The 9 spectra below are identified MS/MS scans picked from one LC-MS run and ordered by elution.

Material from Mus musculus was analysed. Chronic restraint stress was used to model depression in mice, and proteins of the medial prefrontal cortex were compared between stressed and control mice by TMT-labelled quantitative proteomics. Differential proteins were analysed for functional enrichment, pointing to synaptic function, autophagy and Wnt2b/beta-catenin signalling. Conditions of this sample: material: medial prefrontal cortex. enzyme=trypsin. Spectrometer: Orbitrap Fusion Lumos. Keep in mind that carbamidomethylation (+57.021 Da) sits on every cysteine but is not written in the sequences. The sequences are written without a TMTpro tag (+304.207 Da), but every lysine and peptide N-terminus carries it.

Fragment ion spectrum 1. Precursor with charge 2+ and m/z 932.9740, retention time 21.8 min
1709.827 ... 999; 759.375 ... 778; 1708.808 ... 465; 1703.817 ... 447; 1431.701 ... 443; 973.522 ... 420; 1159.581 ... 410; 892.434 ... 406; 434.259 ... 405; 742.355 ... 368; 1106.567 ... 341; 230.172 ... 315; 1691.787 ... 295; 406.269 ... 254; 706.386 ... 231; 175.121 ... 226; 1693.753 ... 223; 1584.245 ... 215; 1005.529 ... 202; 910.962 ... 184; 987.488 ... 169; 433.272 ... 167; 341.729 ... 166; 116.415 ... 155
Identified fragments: y1 175.121 | y7 759.375 | y9 973.522 | y11 1159.581 | y14 1431.701 | b1 434.259 | b4 706.386 | b6 892.434 | b7 1005.529 | b8 1106.567 | y7-NH3 742.355 | b7-H2O 987.488 | a1 406.269
Ranking:
- EGSQGELTPANSQSR	probable, 90%
Mods: only the fixed ones
Molecular formula: C69[13C]7H126N22[15N]2O30
Protein's organism: Mus musculus

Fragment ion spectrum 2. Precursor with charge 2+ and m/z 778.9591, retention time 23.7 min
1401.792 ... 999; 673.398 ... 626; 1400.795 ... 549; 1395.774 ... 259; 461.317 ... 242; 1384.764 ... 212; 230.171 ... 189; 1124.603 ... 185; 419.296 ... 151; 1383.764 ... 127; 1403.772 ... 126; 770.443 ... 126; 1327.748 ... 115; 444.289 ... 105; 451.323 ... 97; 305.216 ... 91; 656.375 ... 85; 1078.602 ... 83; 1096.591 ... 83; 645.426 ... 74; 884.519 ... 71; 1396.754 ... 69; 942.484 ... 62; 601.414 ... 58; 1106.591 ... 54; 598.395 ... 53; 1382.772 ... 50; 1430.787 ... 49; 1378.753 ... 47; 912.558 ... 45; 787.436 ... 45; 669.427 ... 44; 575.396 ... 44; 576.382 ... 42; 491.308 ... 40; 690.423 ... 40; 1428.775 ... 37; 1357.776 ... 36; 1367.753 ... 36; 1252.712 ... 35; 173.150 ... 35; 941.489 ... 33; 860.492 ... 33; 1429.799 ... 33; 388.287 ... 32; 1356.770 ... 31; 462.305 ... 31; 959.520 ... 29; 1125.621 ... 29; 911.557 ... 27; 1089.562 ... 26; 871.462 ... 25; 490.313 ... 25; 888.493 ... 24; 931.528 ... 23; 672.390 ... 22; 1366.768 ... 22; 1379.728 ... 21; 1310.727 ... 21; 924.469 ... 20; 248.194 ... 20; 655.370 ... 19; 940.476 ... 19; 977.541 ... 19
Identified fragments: y1 451.323 | y2 598.395 | y3 669.427 | y5 884.519 | y7 1096.591 | b1 461.317 | b3 673.398 | b4 787.436 | b5 888.493 | b6 959.520 | b7 1106.591 | y7-H2O 1078.602 | b3-NH3 656.375 | b5-NH3 871.462 | b6-NH3 942.484 | b7-NH3 1089.562 | a5 860.492 | a6 931.528 | p-NH3^2 770.443 | intact tag 305.216
Ranking:
- RPDNTAFK	confident, 99%
Mods: only the fixed ones
Molecular formula: C57[13C]14H115N15[15N]4O19
Protein's organism: Mus musculus

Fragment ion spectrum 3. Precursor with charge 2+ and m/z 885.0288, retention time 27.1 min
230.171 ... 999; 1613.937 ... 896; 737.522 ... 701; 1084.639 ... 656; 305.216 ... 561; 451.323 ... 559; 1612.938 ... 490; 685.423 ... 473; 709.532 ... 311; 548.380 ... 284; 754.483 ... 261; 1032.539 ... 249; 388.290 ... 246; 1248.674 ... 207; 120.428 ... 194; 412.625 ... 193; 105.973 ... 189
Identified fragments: y1 451.323 | y3 685.423 | y6 1032.539 | b1 737.522 | b4 1084.639 | a1 709.532 | intact tag 305.216
Ranking:
- KMTDYAK	probable, 85%
- another sequence or form	unlikely, 15%
Mods: only the fixed ones
Molecular formula: C61[13C]21H136N12[15N]6O21S
Protein's organism: Mus musculus

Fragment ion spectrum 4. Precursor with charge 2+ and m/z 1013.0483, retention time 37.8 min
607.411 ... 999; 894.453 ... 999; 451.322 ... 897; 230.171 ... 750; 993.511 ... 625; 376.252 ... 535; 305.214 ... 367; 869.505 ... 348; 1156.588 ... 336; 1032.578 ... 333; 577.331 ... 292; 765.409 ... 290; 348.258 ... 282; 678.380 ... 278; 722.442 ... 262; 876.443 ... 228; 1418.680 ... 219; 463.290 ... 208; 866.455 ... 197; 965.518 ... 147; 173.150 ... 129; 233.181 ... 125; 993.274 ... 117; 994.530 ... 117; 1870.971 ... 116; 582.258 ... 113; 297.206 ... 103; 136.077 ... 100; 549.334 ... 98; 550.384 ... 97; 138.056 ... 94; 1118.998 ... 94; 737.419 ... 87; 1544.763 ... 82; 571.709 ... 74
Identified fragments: y1 451.322 | y2 550.384 | y3 607.411 | y4 722.442 | y5 869.505 | y6 1032.578 | b1 376.252 | b2 463.290 | b3 577.331 | b4 678.380 | b5 765.409 | b6 894.453 | b7 993.511 | b8 1156.588 | b10 1418.680 | b6-H2O 876.443 | a1 348.258 | a3 549.334 | a5 737.419 | a6 866.455 | imm(Y) 136.077 | intact tag 305.214
Ranking:
- ASNTSEVYFDGVK	confident, 99%
Mods: only the fixed ones
Molecular formula: C78[13C]14H143N17[15N]4O29
Protein's organism: Mus musculus

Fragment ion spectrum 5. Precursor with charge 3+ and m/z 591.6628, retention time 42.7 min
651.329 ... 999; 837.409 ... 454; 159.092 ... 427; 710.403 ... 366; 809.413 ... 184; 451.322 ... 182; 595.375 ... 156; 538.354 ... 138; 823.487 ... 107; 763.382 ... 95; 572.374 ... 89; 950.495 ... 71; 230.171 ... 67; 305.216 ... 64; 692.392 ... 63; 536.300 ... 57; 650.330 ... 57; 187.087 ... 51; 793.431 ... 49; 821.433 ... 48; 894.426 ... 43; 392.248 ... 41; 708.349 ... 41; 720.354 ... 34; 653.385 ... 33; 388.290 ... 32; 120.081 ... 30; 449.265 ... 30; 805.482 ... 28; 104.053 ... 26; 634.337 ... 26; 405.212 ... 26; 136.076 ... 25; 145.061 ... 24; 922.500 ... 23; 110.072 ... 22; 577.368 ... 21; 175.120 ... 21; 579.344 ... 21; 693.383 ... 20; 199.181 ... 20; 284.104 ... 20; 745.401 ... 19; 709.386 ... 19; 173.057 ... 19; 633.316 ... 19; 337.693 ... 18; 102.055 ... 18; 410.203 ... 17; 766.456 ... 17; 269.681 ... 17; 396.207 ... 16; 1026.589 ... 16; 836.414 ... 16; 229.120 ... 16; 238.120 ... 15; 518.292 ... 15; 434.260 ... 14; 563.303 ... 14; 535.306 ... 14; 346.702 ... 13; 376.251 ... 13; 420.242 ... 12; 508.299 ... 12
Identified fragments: y1 451.322 | y2 538.354 | y2^2 269.681 | y3 653.385 | b1 434.260 | b2 563.303 | b3 634.337 | b4 763.382 | b5 894.426 | a2 535.306 | imm(E) 102.055 | imm(M) 104.053 | intact tag 305.216
Ranking:
- EEAEMILDSK	probable, 90%
Mods: only the fixed ones
Molecular formula: C64[13C]14H131N13[15N]4O26S
Protein's organism: Mus musculus

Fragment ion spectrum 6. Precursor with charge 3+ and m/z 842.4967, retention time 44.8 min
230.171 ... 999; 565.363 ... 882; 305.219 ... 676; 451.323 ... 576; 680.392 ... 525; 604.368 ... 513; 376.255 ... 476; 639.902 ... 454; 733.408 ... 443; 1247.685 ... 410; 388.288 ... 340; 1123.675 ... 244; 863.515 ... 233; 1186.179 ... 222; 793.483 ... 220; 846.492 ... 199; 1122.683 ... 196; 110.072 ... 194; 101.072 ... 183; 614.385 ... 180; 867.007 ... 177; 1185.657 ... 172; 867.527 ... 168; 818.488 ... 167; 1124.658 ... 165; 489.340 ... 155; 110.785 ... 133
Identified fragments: y1 451.323 | y2 565.363 | y3 680.392 | y4 793.483 | y8 1247.685 | b1 376.255 | b2 489.340 | b3 604.368 | b4 733.408 | b5 846.492 | b6^2 639.902 | b10^2 867.007 | intact tag 305.219
Ranking:
- ALDEIKPLEDLDNK	confident, 99%
Mods: only the fixed ones
Molecular formula: C94[13C]21H192N20[15N]6O35
Protein's organism: Mus musculus

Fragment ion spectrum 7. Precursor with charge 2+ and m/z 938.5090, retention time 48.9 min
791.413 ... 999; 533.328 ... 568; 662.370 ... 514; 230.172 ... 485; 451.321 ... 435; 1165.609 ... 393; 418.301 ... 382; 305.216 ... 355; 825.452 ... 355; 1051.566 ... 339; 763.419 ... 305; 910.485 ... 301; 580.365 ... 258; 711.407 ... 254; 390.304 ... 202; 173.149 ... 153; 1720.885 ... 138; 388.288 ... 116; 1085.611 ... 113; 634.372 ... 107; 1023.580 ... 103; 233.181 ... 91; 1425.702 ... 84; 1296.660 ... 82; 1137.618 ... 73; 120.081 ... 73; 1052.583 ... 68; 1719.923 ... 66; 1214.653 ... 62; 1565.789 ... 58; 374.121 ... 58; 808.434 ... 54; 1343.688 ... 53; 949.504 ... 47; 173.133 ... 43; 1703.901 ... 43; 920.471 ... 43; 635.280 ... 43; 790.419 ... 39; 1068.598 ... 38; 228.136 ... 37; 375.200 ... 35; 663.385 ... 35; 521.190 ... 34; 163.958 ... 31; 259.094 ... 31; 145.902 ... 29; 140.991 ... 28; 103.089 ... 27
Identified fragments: y1 451.321 | y2 580.365 | y3 711.407 | y4 825.452 | y6 1085.611 | y7 1214.653 | y8 1343.688 | b1 418.301 | b2 533.328 | b3 662.370 | b4 791.413 | b6 1051.566 | b7 1165.609 | b8 1296.660 | b9 1425.702 | b5-H2O 920.471 | a1 390.304 | a3 634.372 | a4 763.419 | a7 1137.618 | internal LN 228.136 | internal EE 259.094 | internal DEE 374.121 | internal DEEF 521.190 | imm(F) 120.081 | intact tag 305.216
Ranking:
- LDEEFLNMEK	confident, 99%
Mods: only the fixed ones
Molecular formula: C71[13C]14H136N14[15N]4O26S
Protein's organism: Mus musculus

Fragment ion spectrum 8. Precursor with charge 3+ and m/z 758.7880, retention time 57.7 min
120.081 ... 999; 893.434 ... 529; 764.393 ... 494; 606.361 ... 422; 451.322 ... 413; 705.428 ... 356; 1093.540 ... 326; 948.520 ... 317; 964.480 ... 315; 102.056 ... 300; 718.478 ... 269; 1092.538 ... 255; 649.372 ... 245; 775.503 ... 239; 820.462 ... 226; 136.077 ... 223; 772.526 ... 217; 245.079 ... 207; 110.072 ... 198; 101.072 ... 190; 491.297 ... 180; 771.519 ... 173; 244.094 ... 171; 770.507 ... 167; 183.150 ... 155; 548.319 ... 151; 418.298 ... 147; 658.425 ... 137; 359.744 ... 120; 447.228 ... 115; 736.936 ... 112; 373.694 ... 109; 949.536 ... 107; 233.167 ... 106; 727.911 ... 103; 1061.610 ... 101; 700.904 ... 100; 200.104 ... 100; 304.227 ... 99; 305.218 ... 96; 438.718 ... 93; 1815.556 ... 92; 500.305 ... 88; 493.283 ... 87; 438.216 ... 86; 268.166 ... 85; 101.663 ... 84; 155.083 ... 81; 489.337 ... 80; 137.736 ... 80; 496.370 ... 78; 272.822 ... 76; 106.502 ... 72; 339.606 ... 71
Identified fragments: y1 451.322 | y4 718.478 | y4^2 359.744 | y5 775.503 | b2 493.283 | b3 606.361 | b4 705.428 | b5 820.462 | b6 948.520 | b7 1061.610 | internal PLG 268.166 | imm(Q) 101.072 | imm(E) 102.056 | intact tag 305.218
Ranking:
- MGLVDQLVEPLGPGIK	confident, 99%
Mods: only the fixed ones
Molecular formula: C91[13C]14H178N20[15N]4O28S
Protein's organism: Mus musculus

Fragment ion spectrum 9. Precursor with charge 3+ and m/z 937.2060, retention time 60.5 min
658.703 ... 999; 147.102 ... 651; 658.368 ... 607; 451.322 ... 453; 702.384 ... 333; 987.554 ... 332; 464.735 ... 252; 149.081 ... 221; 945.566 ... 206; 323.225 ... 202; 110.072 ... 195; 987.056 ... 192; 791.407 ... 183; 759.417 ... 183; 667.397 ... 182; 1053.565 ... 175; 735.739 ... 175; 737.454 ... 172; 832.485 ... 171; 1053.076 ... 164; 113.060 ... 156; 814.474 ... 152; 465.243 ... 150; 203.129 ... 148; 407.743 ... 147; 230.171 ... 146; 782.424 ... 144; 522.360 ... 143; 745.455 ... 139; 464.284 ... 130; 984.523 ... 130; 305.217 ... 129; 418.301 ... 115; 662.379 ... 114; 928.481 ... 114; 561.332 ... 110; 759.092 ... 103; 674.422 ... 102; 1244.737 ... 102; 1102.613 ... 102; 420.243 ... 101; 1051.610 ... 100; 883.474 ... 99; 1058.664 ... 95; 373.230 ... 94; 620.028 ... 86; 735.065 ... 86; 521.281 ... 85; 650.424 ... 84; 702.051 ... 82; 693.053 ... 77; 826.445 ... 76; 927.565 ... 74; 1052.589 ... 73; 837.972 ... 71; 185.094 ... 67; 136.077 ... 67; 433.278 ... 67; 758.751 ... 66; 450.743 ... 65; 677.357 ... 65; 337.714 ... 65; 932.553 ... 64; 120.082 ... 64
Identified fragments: y1 451.322 | y2 522.360 | y3 650.424 | y4 737.454 | y7 1051.610 | b1 433.278 | b2 561.332 | b3 674.422 | b4 745.455 | b5 832.485 | b6 945.566 | b7 1058.664 | b9 1244.737 | b5-H2O 814.474 | b6-H2O 927.565 | intact tag 305.217
Ranking:
- QQLASLIADLQSSVSNLSQAK	confident, 99%
Mods: only the fixed ones
Molecular formula: C109[13C]14H211N29[15N]4O40
Protein's organism: Mus musculus